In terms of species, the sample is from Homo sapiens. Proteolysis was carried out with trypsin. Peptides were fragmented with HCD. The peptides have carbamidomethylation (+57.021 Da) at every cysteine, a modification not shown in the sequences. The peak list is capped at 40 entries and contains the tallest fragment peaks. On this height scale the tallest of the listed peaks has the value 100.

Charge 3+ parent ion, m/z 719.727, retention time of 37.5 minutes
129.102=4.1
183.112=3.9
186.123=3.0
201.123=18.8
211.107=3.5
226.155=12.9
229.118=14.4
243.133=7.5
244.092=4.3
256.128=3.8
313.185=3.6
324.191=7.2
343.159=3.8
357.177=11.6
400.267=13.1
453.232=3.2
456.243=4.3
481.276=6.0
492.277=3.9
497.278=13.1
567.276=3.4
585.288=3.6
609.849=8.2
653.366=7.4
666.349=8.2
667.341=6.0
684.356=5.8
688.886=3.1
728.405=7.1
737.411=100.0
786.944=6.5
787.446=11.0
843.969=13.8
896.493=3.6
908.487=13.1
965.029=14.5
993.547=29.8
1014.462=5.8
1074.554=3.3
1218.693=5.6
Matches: {"EVLENVPASPKPPNLGDKPR": "99%"}
Elemental formula: C95H157N27O30
Monoisotopic mass: 2156.1590 Da
Intensity explained: 93%
Source protein: Sialidase-4 (NEU4, Q8WWR8)
Taxon: Homo sapiens
Peak identities: a2 201.123, b2-H2O 211.107, int(PK) 226.155, b2 229.118, int(LE) 243.133, int(EN) 244.092, int(PAS) 256.128, int(SPK) 313.185, b3-H2O 324.191, int(ENV) 343.159, int(LEN) 357.177, y3 400.267, b4-H2O 453.232, int(VLEN) 456.243, int(PASPK) 481.276, y9²⁺ 497.278, b5-H2O 567.276, b5 585.288, y11²⁺ 609.849, y12²⁺ 653.366, b6-H2O 666.349, b6 684.356, y13²⁺ 688.886, y14-H2O²⁺ 728.405, y14²⁺ 737.411, y15²⁺ 786.944, y15²⁺ iso1 787.446, y16²⁺ 843.969, y8 896.493, y17²⁺ 908.487, y18²⁺ 965.029, y9 993.547, y11 1218.693